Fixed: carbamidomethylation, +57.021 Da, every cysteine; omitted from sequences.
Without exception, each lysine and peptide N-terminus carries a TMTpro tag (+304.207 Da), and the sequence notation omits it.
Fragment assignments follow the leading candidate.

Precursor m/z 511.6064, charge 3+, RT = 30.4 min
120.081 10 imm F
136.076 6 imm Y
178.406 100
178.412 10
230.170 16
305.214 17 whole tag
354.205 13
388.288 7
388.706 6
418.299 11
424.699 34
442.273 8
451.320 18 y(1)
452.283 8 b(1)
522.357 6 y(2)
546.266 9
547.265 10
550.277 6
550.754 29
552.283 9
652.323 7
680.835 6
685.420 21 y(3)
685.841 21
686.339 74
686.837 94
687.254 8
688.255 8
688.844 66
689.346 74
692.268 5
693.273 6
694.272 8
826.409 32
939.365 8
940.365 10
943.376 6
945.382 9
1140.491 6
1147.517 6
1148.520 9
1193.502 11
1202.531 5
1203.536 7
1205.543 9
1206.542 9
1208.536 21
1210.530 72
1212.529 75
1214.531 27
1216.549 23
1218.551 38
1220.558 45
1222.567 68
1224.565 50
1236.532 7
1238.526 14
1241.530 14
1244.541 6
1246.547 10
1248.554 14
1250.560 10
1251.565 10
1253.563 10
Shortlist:
* FCVDYAK + a sodium ion in place of a proton (+21.982 Da) (site open) | low
Measured neutral mass: 1531.797 Da

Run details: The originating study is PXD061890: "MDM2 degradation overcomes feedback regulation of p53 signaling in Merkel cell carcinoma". The sample was prepared from Homo sapiens. Protein digestion was performed with trypsin. Acquisition: HCD on Orbitrap Fusion Lumos.